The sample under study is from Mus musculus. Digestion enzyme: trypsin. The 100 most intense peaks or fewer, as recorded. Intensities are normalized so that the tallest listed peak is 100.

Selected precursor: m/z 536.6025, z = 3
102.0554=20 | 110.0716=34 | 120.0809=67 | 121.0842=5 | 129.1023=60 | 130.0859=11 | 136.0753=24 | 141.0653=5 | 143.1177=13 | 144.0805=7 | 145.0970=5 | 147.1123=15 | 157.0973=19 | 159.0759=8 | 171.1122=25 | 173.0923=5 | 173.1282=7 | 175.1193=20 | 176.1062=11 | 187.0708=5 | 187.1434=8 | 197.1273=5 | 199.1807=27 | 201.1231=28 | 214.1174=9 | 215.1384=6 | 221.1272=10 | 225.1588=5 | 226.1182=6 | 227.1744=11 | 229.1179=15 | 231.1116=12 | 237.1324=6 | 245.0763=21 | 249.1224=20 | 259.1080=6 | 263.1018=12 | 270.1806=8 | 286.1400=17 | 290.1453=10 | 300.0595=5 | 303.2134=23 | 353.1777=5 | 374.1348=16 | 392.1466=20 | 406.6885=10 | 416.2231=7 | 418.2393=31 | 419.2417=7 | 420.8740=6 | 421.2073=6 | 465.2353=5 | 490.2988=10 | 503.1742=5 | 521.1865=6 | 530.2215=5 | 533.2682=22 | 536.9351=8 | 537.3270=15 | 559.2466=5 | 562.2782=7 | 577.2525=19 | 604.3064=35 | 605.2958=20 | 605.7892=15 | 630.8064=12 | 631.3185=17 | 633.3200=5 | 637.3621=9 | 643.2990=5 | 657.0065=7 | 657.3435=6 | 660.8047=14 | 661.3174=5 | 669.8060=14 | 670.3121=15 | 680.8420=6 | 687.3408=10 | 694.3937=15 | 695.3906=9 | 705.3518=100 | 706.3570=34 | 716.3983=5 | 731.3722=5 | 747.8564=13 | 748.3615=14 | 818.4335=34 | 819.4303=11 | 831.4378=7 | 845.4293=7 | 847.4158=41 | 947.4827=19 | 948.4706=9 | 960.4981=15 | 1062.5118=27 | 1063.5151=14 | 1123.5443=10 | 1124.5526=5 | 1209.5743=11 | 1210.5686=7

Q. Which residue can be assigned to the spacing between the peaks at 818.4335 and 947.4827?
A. The gap equals 129.0492 and corresponds to glutamate (E), which has a residue mass of 129.0426.

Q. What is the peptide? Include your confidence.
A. {"LGVEFDEITADDRK": "99%"}

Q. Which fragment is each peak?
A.
102.0554  Imm-E
120.0809  Imm-F
121.0842  Imm-F M+1
129.1023  y1-H2O
130.0859  y1-NH3
143.1177  a2
147.1123  y1
171.1122  b2
270.1806  b3
286.1400  int. GVE
303.2134  y2
353.1777  y6²⁺
374.1348  int. EFD-H2O
392.1466  int. EFD
418.2393  y3
419.2417  y3 M+1
465.2353  y8-H2O²⁺
521.1865  int. EFDE
533.2682  y4
604.3064  y5
605.2958  y10²⁺
633.3200  a6
643.2990  b6-H2O
660.8047  y11-H2O²⁺
661.3174  b6
669.8060  y11²⁺
670.3121  y11²⁺ M+1
687.3408  y6-H2O
705.3518  y6
706.3570  y6 M+1
747.8564  y13²⁺
748.3615  y13²⁺ M+1
818.4335  y7
819.4303  y7 M+1
947.4827  y8
1062.5118  y9
1063.5151  y9 M+1
1209.5743  y10
1210.5686  y10 M+1